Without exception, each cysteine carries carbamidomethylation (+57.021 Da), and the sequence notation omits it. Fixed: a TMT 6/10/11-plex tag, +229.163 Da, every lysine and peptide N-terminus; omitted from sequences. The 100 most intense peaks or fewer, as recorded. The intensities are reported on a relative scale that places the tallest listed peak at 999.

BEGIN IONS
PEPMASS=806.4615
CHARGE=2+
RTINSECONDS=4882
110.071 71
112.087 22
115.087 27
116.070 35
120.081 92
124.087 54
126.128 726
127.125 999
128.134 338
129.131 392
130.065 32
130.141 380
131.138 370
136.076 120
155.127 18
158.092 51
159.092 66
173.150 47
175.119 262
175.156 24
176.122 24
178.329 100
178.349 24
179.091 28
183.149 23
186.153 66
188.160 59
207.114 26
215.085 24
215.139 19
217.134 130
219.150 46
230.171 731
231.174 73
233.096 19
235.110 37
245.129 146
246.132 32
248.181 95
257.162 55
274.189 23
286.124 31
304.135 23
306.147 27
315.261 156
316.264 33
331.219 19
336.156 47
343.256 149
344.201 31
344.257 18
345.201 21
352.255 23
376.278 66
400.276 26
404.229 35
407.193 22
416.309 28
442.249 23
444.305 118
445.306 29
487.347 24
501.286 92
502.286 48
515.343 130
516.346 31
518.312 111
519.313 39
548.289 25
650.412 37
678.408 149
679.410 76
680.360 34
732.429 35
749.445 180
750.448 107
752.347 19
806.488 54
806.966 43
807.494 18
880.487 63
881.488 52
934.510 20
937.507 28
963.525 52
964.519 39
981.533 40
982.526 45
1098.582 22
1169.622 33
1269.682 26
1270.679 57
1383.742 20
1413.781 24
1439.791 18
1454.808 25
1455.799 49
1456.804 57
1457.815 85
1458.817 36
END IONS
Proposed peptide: LTAYAMTIPFVR (confidence 99%)
Molecular formula: C73[13C]4H123N16[15N]O18S; Monoisotopic mass: 1610.9057 Da; Precursor error: +1.7 ppm; Intensity explained: 75%; Cleavages seen: 10 of 11; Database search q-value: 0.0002; Protein: Trifunctional enzyme subunit alpha, mitochondrial (HADHA, P40939); Location: 268-279; Neutral mass: 1610.908 Da
Peak identities: 112.09 imm(R-NH3), 120.08 imm(F), 126.13 reporter, 127.13 reporter, 128.13 reporter, 129.13 reporter, 130.14 reporter, 131.14 reporter, 136.08 imm(Y), 158.09 y1-NH3+, 175.12 y1+, 176.12 y1+ isotope, 230.17 cleaved tag, 231.17 cleaved tag isotope, 257.16 y2-NH3+, 274.19 y2+, 286.12 int(AMT-H2O), 304.14 int(AMT), 306.15 int(AYA), 315.26 a1+, 316.26 a1+ isotope, 336.16 int(TAY), 343.26 b1+, 344.20 int(PFV), 344.26 b1+ isotope, 404.23 y3-NH3+, 407.19 int(TAYA), 416.31 a2+, 444.31 b2+, 445.31 b2+ isotope, 487.35 a3+, 501.29 y4-NH3+, 502.29 y4-NH3+ isotope, 515.34 b3+, 516.35 b3+ isotope, 518.31 y4+, 519.31 y4+ isotope, 650.41 a4+, 678.41 b4+, 679.41 b4+ isotope, 749.45 b5+, 750.45 b5+ isotope, 880.49 b6+, 881.49 b6+ isotope, 963.53 b7-H2O+, 981.53 b7+, 1269.68 y11+

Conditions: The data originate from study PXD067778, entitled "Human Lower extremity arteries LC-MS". Species sampled: Homo sapiens. The study screens proteins in lower extremity arteries from patients with type 2 diabetes and from non-diabetic controls to find therapeutic targets for diabetic vascular complications. Three diabetic and three control artery samples, obtained at amputation, were labelled with a 6-plex TMT and measured together in repeated injections. Conditions of this sample: material: lower extremity artery. Proteolysis was carried out with trypsin. How were the spectra acquired? On TripleTOF 5600, using HCD.